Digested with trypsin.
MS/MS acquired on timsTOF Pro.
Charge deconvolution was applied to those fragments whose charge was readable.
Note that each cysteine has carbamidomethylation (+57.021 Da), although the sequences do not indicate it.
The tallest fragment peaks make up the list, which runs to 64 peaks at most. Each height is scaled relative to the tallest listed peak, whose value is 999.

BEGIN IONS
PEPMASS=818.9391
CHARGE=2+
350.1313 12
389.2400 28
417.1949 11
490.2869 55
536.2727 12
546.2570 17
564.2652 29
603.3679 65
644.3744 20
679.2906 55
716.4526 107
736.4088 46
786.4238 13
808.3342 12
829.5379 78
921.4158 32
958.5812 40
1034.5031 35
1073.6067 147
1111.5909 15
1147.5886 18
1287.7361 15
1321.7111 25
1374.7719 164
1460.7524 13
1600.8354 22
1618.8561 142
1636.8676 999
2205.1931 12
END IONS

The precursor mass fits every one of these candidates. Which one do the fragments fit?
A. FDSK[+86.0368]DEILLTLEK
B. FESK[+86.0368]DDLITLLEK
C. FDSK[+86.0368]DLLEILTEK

A (FDSK[+86.0368]DEILLTLEK). Looking at matched b and y ions, we get 17 for A, 7 for B and 12 for C.

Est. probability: 90%
Annotated peaks: 350.1313 (b3), 389.2400 (y3), 417.1949 (int(DSK[+86.0368])), 490.2869 (y4), 536.2727 (a4), 546.2570 (b4-H2O), 564.2652 (b4), 603.3679 (y5), 644.3744 (y10^2), 679.2906 (b5), 716.4526 (y6), 808.3342 (b6), 829.5379 (y7), 921.4158 (b7), 958.5812 (y8), 1034.5031 (b8), 1073.6067 (y9), 1147.5886 (b9), 1287.7361 (y10), 1374.7719 (y11), 1636.8676 (p)